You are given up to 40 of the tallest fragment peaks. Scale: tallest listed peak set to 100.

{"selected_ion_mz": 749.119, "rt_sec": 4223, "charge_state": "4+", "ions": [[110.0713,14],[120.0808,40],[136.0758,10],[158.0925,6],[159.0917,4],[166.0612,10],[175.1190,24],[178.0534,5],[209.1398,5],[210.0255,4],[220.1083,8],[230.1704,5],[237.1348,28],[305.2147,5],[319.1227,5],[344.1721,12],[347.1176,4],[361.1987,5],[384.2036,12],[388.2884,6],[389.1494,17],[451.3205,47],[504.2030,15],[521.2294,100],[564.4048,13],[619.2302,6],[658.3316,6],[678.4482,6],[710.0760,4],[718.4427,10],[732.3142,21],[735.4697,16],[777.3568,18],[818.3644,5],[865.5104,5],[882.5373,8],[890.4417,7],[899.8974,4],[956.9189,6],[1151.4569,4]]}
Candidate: VHFTYEIADC(+57.02)NREYNQAFGNLK(+304.21)
Certainty: 99%
Mods: carbamidomethylation on C10 and a TMTpro tag on K22; Chemical formula: C127[13C]7H198N34[15N]2O40S; Monoisotopic mass: 2992.4462 Da; Bond coverage: 12 of 21; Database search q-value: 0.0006; From protein: Cubilin (Cubn, Q9JLB4); Order taken from the database: V1-H2, T4-E6, A8-E13, Q16-A17
Peak assignments: 110.07 immonium H | 120.08 immonium F | 136.08 immonium Y | 209.14 a2 | 237.13 b2 | 305.21 cleaved tag | 384.20 b3 | 451.32 y1 | 564.40 y2 | 678.45 y3 | 718.44 y4-NH3 | 735.47 y4 | 777.36 b6 | 818.36 b13++ | 865.51 y5-NH3 | 882.54 y5 | 890.44 b7 | 899.90 b14++ | 956.92 b15++

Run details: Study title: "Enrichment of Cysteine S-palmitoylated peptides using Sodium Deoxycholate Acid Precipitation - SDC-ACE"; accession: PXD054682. Organisms in this study: Acyrthosiphon pisum and Mus musculus. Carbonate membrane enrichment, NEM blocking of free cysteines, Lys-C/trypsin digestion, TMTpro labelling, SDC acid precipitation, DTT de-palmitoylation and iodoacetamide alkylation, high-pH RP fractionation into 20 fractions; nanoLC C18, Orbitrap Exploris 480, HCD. Sample conditions: material: tissue membrane protein fraction (pooled TMT mix of six tissues); tmt channels: kidney, heart, brain, liver, brown adipose tissue, white adipose tissue (2 replicates each), tissue mixture; extract: SDC-ACE enriched de-palmitoylated peptides; method: TMTpro labelling, high pH RP fractionation, Orbitrap Exploris 480, HCD; fraction: high pH fraction 04. Digestion: trypsin. The spectra were recorded with HCD fragmentation.